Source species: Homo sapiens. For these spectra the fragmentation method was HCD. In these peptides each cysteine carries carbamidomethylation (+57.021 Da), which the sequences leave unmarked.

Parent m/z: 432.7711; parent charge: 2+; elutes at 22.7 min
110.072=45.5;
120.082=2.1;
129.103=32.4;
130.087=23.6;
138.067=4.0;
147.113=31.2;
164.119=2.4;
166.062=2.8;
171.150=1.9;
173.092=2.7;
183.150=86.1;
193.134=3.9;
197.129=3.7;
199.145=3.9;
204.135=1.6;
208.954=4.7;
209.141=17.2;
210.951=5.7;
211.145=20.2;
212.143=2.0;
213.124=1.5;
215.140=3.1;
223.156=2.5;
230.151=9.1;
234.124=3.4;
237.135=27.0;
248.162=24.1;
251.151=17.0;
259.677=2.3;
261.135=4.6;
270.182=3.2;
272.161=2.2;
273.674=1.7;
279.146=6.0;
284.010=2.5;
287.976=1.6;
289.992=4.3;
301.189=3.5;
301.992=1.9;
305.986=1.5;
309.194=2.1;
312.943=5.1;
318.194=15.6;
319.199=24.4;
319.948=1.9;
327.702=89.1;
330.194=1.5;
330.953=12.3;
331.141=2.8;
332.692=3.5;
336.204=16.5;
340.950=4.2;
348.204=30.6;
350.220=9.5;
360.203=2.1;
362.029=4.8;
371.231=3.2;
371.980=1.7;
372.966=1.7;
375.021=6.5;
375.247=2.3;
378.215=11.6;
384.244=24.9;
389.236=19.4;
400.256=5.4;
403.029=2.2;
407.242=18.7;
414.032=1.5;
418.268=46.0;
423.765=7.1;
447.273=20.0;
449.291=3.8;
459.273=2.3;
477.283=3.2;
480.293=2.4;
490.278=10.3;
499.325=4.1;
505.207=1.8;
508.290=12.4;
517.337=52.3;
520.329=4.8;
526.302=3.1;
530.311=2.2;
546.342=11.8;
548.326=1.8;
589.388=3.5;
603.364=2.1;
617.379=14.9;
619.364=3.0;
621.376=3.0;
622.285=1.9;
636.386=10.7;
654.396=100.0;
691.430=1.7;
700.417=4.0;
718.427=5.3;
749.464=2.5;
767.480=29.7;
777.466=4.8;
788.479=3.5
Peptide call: PLHVVATK (confidence 0.99)
PTMs: none
Calculated monoisotopic mass: 863.5229 Da
Mass error: +5.5 ppm
Source protein: Protein THEMIS (THEMIS, Q8N1K5)
Annotation:
110.07,immonium H
129.10,y1-18
130.09,y1-17
147.11,y1
171.15,VV-28 internal
173.09,AT internal
183.15,a2
193.13,b2-18
199.15,VV internal
209.14,HV-28 internal
211.15,b2
223.16,LH-28 internal
230.15,y2-18
237.14,HV internal
248.16,y2
251.15,LH internal
270.18,VVA internal
272.16,VAT internal
273.67,b5^2+
301.19,y3-18
309.19,b6^2+
319.20,y3
327.70,y6^2+
330.19,b3-18
336.20,HVV internal
348.20,b3
350.22,LHV internal
371.23,VVAT internal
384.24,y7^2+
400.26,y4-18
407.24,HVVA internal
418.27,y4
423.77,p-18^2+
447.27,b4
449.29,LHVV internal
499.33,y5-18
517.34,y5
546.34,b5
589.39,a6
617.38,b6
636.39,y6-18
654.40,y6
700.42,b7-18
718.43,b7
749.46,y7-18
767.48,y7